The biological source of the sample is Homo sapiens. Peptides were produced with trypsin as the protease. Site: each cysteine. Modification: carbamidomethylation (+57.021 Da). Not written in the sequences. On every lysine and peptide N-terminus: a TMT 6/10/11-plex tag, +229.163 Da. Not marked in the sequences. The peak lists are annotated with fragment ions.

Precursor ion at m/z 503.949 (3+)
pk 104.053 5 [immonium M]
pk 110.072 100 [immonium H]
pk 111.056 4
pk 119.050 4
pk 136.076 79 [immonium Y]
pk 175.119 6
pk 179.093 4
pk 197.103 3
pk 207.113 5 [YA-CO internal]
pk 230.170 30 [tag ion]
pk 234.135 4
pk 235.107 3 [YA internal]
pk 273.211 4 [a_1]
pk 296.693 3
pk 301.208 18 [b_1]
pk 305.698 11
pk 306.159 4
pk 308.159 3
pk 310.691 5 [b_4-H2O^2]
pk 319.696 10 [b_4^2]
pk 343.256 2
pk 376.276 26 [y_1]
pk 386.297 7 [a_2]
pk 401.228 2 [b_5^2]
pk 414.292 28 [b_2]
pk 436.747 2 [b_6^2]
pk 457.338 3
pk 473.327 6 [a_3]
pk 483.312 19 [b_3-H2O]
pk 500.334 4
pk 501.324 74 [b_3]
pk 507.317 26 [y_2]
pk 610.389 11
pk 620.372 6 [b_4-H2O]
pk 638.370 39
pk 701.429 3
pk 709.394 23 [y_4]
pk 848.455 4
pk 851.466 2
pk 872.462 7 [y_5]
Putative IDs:
1. AISHYAMMK (firm)
Mods: only the fixed ones
Formula: C62[13C]8H114N14[15N]2O16S2
Calculated monoisotopic mass: 1508.8249 Da
Bond coverage: 8 of 8
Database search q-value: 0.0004
Precursor neutral mass: 1508.825 Da
Cleavage: one end was not made by the enzyme
Order not shown by the fragments: none